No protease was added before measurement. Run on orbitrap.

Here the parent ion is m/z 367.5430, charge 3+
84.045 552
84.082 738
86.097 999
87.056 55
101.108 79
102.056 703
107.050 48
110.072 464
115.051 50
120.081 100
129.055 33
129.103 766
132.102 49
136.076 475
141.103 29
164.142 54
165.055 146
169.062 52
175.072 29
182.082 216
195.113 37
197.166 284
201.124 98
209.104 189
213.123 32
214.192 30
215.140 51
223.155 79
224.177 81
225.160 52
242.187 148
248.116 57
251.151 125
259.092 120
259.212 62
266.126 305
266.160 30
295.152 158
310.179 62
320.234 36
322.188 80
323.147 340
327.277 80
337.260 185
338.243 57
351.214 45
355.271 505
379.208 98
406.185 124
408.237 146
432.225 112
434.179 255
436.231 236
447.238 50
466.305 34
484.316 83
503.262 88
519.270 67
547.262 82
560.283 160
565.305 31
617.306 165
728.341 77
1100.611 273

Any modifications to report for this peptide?
No, none.

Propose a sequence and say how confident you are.
KLIEGGAHIY [99%]

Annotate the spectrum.
84.05 = E-H2O immonium, 84.08 = K-NH3 immonium, 86.10 = L/I immonium, 101.11 = a1+, 102.06 = E immonium, 110.07 = H immonium, 136.08 = Y immonium, 182.08 = y1+, 214.19 = a2+, 224.18 = b2-H2O+, 225.16 = b2-NH3+, 242.19 = b2+, 266.13 = int. GAH, 322.19 = int. AHI, 323.15 = int. GGAH, 327.28 = a3+, 337.26 = b3-H2O+, 338.24 = b3-NH3+, 355.27 = b3+, 379.21 = int. GAHI, 432.23 = y3+, 466.31 = b4-H2O+, 484.32 = b4+, 503.26 = y4+, 560.28 = y5+, 617.31 = y6+, 728.34 = y7-H2O+, 1100.61 = p+